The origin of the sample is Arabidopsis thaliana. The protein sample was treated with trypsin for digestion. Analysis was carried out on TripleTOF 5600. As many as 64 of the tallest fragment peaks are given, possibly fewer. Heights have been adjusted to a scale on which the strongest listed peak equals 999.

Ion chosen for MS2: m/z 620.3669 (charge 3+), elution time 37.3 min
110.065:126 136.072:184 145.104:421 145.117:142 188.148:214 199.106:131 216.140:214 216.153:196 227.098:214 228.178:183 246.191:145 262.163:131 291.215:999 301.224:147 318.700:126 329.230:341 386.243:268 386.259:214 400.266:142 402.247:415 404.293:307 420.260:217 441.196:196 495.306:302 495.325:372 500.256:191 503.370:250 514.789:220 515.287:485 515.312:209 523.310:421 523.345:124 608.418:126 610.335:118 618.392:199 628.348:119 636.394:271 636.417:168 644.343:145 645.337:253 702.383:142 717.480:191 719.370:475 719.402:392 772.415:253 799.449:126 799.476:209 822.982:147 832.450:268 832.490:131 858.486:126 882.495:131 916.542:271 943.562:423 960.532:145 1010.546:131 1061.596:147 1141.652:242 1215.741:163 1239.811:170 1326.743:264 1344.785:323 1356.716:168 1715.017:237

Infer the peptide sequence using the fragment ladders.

The precursor, m/z 620.3669 with charge state 3+, has neutral mass 1858.079 Da.

y series, C-terminal residue first, counted from water plus a proton (19.018):
y1 291.215: +272.197 = K(+144.10)
y2 404.293: +113.078 = L/I
y3 503.370: +99.077 = V
y4 618.392: +115.022 = D
y? 943.562: +325.170 = an unresolved gap
y? 1215.741: +272.179 = K(+144.10)
y? 1344.785: +129.044 = E
Subtract the last y ion from the whole peptide (MH+): 514.30 = an unresolved gap

b-ion ladder, read starting at the N-terminus, from a single proton (1.007):
b2 329.230: +328.223 = a gap that may be A + L/I, after taking off the terminal +144.10 (this step gives no order)
b3 400.266: +71.036 = A
b4 515.287: +115.021 = D
b5 644.343: +129.056 = E
b6 916.542: +272.199 = K(+144.10)
b? 1356.716: +440.174 = an unresolved gap
End of the b ladder to MH+ - H2O: 484.36 = an unresolved gap

Putting the steps together: (328.223 Da)ADEK(itraq4)(325.170 Da)DVLK(itraq4). This is not a full sequence. L = Leu or Ile.

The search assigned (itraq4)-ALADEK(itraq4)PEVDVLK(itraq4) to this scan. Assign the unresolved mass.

(itraq4)-AL accounts for the 328.223 gap (calc. 328.223).
PEV accounts for the 325.170 gap (calc. 325.164).
Peptide mass: 1858.078 Da (calculated).

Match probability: 99%
Ion assignments: 188.148 -> a1; 291.215 -> y1; 329.230 -> b2; 400.266 -> b3; 404.293 -> y2; 441.196 -> PEVD internal; 503.370 -> y3; 515.287 -> b4; 618.392 -> y4; 644.343 -> b5; 719.402 -> b11-H2O++; 916.542 -> b6; 943.562 -> y7; 1215.741 -> y8; 1344.785 -> y9; 1356.716 -> b10